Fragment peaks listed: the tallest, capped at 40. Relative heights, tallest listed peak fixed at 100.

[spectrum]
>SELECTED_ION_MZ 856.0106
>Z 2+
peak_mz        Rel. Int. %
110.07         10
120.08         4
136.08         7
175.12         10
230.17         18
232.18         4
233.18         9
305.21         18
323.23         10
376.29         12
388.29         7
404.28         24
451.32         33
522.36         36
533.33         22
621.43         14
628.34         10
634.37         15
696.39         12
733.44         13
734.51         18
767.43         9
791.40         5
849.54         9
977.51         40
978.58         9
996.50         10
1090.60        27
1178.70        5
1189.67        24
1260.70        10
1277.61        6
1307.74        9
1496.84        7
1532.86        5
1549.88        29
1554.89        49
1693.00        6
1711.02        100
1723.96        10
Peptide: [+304.2071]-VETVEDLVAK[+304.2071] - 0.99
Mods: a TMTpro tag on the N-terminus and a TMTpro tag on K10 | Calculated monoisotopic mass: 1710.0060 Da | Precursor mass error: +0.4 ppm | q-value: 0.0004 | Protein match: Electron transfer flavoprotein subunit beta (ETFB, A0A9F2WDY6) | Position in protein: 241-250 | Taxon: Python bivittatus
Fragment ions: [(1711.02, "precursor"), (977.51, "b6"), (522.36, "y2"), (451.32, "y1"), (1090.60, "b7"), (404.28, "b1"), (1189.67, "b8"), (533.33, "b2"), (734.51, "y4"), (305.21, "whole tag"), (634.37, "b3"), (621.43, "y3"), (733.44, "b4"), (376.29, "a1"), (1260.70, "b9"), (978.58, "y6"), (849.54, "y5"), (1307.74, "y9"), (1178.70, "y8")]

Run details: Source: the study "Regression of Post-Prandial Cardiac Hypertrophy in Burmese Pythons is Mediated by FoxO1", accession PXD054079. Organism: Python bivittatus. Conditions of this sample: material: heart ventricle tissue; mixed: pooled feeding timepoints (TMT multiplex). Protein digestion was performed with trypsin. Measurements were performed with Q Exactive HF-X as the instrument. The software merged each recognised isotope cluster into one peak at charge 1.